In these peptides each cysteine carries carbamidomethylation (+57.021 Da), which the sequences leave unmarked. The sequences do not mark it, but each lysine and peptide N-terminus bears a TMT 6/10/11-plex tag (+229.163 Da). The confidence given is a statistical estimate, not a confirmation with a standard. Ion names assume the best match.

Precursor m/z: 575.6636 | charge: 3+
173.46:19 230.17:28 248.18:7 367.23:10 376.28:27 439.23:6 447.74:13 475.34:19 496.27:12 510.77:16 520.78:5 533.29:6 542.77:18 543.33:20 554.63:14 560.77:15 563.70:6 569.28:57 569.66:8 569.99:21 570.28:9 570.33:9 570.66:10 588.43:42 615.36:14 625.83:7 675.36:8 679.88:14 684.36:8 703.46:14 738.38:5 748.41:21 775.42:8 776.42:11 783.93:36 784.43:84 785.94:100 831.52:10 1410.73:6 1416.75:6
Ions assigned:
376.28	y1
475.34	y2
588.43	y3
703.46	y4
831.52	y5
615.36	y8^2
679.88	y9^2
367.23	b1
496.27	b2
738.38	b4
447.74	b5^2
569.28	b7^2
625.83	b8^2
675.36	b9^2
439.23	b5-NH3^2
560.77	b7-NH3^2
569.66	parent-H2O^3
569.99	parent-NH3^3
230.17	tag ion
Likeliest peptide: HEQNRQDLVK
Match confidence: very strong, 99%
Precursor mass error: -2.6 ppm
Matched intensity: 44%
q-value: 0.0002
Protein: Armadillo repeat-containing protein 6 (ARMC6, Q6NXE6)
Residues: 209-218
Organism: Homo sapiens
Observed mass: 1723.969 Da

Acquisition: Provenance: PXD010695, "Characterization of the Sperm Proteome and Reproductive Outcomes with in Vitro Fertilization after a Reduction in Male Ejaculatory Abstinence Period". This one is from Homo sapiens. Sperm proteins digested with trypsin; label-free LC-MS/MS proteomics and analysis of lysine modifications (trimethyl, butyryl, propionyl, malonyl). The sample: material: sperm from semen; clinical group: normal. Proteolysis was carried out with trypsin. Which instrument and fragmentation? Orbitrap Fusion and HCD.